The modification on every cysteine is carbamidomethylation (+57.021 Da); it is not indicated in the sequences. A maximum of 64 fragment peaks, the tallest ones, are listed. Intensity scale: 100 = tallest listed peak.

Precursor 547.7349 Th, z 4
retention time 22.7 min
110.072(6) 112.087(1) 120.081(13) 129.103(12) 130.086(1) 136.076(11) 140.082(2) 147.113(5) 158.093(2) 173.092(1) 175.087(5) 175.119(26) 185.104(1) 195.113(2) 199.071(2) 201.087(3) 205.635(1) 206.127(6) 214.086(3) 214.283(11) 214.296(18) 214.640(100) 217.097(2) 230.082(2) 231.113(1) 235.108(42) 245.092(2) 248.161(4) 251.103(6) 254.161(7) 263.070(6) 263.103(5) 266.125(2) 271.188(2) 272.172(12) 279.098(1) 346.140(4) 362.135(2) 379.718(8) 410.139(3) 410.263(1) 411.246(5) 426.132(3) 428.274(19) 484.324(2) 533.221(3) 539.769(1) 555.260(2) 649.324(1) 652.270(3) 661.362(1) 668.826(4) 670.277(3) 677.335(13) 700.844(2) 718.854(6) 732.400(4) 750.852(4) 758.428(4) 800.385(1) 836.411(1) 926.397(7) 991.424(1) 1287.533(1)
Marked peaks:
214.640	y3++
235.108	a2
175.119	y1
428.274	y3
120.081	imm F
677.335	y12++
136.076	imm Y
379.718	y6++
254.161	PR internal
251.103	DY-CO internal
110.072	imm H
718.854	y13-CH4SO++
206.127	y3-NH3++
263.070	M(ox)D internal
263.103	b2
411.246	y3-NH3
750.852	y13++
346.140	b3-CH4SO
668.826	y12-NH3++
758.428	y6
410.139	b3
426.132	M(ox)DY internal
158.093	y1-NH3
245.092	b2-H2O
266.125	QH internal
555.260	y14+++
410.263	y3-H2O
112.087	imm R-NH3
279.098	DY internal
Matches:
* DFM(ox)DYM(ox)GAQHSDSKDPRR	90%
Calculated monoisotopic mass: 2186.9110 Da
Mass error: -0.2 ppm
Protein match: Ribosomal oxygenase 1 (RIOX1, Q9H6W3)
Neutral mass: 2186.910 Da

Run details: Conditions of this sample: material: SDS-PAGE gel band of immunoprecipitate; treatment: immunoprecipitation with monoclonal antibody; extract: antibody pull-down, in-gel digest. Peptides were generated by digestion with trypsin. Fragmentation: HCD.